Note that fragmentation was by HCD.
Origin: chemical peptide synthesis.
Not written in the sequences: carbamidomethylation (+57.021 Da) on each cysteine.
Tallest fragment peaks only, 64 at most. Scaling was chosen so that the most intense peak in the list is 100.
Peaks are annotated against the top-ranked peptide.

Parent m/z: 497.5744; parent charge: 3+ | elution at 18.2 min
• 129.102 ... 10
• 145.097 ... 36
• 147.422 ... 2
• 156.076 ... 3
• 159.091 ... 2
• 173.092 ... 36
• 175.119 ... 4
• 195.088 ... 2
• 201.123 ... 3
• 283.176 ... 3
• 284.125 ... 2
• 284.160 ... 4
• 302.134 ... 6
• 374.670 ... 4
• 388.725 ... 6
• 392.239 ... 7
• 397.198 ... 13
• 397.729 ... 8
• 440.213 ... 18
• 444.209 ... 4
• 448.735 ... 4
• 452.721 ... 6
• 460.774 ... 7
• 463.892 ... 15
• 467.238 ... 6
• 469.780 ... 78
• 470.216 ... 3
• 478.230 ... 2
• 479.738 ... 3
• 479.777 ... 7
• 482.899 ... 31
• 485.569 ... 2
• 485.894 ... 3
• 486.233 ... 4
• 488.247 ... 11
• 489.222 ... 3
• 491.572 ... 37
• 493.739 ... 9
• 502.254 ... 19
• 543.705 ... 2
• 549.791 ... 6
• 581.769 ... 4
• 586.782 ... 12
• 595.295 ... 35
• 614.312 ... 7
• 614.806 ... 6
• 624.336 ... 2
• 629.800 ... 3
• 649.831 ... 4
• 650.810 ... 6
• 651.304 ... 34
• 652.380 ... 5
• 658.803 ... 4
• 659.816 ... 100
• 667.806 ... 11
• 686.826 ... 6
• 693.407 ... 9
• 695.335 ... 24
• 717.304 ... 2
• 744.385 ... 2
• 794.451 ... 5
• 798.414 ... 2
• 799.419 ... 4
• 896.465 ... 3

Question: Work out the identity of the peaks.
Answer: {"175.119": "y1", "374.670": "y5(2+)", "452.721": "y6(2+)", "502.254": "y7(2+)", "595.295": "y8(2+)", "397.198": "y8(3+)", "659.816": "y9(2+)", "440.213": "y9(3+)", "695.335": "y10(2+)", "463.892": "y10(3+)", "173.092": "b2", "302.134": "b3", "658.803": "b10(2+)", "444.209": "y6-NH3(2+)", "493.739": "y7-NH3(2+)", "586.782": "y8-NH3(2+)", "650.810": "y9-H2O(2+)", "651.304": "y9-NH3(2+)", "686.826": "y10-NH3(2+)", "284.125": "b3-H2O", "145.097": "a2", "491.572": "precursor-H2O(3+)", "486.233": "int. AEWV", "159.091": "imm W"}

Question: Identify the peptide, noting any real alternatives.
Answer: TAEWVRPCRCR
ID confidence: secure
Close rivals: nothing close